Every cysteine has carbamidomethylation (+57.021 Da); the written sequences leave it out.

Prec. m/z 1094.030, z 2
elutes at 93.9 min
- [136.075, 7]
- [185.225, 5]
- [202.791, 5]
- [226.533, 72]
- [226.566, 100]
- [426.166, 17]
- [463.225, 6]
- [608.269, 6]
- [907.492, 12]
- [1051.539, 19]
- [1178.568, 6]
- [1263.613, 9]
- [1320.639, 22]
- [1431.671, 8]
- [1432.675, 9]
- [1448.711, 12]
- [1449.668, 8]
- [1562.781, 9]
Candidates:
- YFDVTIQGPDGSPFANGVFR 0.90
Modified residues: none
Chemical formula: C101H143N25O30
Calculated mass: 2186.0433 Da
Bonds covered: 6 of 19
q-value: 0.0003
Peaks accounted for: y13 1320.639 | y10 1051.539 | b3 426.166 | y14 1448.711 | y8 907.492 | y12 1263.613 | y14-17 isotope 1432.675 | y14-17 1431.671 | imm. Y 136.075 | b5-18 608.269 | internal FDVT 463.225

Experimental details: Organism of origin: Fomitopsis pinicola. The digestion used trypsin. The mass spectrometer was Orbitrap Exploris 480.